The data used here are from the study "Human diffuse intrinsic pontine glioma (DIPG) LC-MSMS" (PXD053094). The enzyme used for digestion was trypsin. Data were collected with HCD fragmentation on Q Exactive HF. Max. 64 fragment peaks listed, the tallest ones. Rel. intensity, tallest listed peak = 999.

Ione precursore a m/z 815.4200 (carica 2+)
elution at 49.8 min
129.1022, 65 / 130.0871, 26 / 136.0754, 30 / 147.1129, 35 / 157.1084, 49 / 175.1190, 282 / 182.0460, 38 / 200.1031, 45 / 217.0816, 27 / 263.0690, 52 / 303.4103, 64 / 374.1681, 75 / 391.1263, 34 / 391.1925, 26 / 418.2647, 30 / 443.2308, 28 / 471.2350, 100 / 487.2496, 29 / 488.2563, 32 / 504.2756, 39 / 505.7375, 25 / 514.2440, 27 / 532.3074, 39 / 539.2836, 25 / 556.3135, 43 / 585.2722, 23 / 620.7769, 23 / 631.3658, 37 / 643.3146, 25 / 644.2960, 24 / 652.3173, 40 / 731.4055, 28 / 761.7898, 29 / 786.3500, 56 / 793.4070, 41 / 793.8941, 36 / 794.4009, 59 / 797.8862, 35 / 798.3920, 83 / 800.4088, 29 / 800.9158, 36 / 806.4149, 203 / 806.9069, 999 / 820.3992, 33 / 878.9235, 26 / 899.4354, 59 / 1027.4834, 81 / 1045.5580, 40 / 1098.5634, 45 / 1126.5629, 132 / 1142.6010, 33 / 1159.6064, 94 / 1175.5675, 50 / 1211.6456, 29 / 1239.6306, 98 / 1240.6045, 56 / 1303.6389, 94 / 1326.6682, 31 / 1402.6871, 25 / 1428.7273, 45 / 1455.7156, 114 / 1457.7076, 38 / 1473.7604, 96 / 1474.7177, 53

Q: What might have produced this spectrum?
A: {"RANENSNIQVLSER": 0.99}

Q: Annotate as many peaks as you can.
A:
175.12: y1+
391.19: y3+
504.28: y4+
731.41: y6+
1045.56: y9+
1159.61: y10+
1402.69: y12+
471.24: b4+
585.27: b5+
786.35: b7+
899.44: b8+
1027.48: b9+
514.24: b9++
1126.56: b10+
1239.63: b11+
1326.67: b12+
1455.72: b13+
157.11: y1-H2O+
374.17: y3-NH3+
487.25: y4-NH3+
505.74: b9-NH3++
1098.56: a10+
1211.65: a11+
806.41: precursor-H2O++
806.91: precursor-NH3++
217.08: internal SE

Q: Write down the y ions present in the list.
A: y1, y3, y4, y6, y9, y10 and y12.

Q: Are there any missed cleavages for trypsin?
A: The missed-cleavage count is 1, with no cut after R1.